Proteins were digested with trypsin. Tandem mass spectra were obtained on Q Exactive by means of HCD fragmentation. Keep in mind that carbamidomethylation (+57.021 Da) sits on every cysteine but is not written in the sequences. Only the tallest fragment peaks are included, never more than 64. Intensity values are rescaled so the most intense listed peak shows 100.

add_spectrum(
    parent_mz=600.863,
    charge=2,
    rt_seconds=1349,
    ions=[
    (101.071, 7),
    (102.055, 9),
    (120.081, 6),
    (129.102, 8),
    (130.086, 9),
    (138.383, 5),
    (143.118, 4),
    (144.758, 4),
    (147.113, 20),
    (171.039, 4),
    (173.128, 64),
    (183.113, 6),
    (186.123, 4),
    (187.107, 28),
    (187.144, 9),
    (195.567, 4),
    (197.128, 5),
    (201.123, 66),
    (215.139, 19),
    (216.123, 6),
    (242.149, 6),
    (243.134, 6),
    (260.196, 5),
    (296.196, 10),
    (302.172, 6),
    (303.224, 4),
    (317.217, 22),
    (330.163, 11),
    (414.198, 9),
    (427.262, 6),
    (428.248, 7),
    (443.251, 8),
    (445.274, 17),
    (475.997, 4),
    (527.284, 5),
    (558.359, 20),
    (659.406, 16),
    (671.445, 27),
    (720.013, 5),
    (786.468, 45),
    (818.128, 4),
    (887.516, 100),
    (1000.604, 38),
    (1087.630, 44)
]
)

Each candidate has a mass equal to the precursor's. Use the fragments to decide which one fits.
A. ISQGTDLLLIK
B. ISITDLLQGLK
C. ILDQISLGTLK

It's B: ISITDLLQGLK.

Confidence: very strong, 99%
Matched peaks: 101.07 = Imm-Q, 129.10 = y1-H2O, 130.09 = y1-NH3, 147.11 = y1, 173.13 = a2, 183.11 = b2-H2O, 187.14 = internal IT-CO, 197.13 = internal IT-H2O, 201.12 = b2, 215.14 = internal IT, 242.15 = internal LQ, 260.20 = y2, 296.20 = b3-H2O, 302.17 = internal SIT, 317.22 = y3, 330.16 = internal ITD, 427.26 = y4-H2O, 428.25 = y4-NH3, 443.25 = internal ITDL, 445.27 = y4, 558.36 = y5, 671.45 = y6, 786.47 = y7, 887.52 = y8, 1000.60 = y9, 1087.63 = y10